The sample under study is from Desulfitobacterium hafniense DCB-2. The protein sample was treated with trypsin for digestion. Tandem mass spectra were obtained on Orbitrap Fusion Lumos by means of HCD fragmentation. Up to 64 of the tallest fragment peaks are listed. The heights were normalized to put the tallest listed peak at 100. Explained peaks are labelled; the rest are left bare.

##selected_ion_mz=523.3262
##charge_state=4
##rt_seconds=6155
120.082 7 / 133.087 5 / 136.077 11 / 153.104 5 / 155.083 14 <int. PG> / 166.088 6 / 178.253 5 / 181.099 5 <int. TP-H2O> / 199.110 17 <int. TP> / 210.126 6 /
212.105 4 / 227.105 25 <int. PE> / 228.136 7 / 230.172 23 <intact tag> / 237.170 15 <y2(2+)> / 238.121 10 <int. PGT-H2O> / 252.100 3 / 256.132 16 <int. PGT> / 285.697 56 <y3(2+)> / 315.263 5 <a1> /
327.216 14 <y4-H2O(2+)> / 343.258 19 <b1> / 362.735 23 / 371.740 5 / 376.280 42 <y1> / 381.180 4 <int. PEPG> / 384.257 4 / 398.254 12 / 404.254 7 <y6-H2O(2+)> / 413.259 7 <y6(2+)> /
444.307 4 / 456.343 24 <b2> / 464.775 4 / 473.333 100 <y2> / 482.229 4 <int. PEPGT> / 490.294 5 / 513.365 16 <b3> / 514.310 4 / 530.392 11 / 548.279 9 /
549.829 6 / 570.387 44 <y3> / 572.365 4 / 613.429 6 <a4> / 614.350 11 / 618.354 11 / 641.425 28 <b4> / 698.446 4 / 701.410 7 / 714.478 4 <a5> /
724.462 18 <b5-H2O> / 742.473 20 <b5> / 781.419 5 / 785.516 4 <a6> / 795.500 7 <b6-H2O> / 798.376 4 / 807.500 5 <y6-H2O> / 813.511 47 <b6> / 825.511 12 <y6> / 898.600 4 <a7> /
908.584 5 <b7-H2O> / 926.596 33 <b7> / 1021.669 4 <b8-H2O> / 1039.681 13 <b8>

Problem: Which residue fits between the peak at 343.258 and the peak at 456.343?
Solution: They sit 113.085 apart, and that matches leucine or isoleucine (L/I) (residue mass 113.084).

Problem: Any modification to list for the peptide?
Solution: Yes, the peptide is modified: a TMT 6/10/11-plex tag on the N-terminus and a TMT 6/10/11-plex tag on K16.

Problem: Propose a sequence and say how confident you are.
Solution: [+229.1629]-LIGQTALLPEPGTPPK[+229.1629]
ID confidence: very strong

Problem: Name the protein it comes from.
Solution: Gamma-glutamyltransferase (Dhaf_3867, B8FS95), residues 337 to 352.

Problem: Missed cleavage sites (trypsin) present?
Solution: Missed cleavages: none.

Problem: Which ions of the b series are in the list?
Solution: b1, b2, b3, b4, b5, b6, b7 and b8.

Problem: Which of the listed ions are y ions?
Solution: y1, y2, y3 and y6.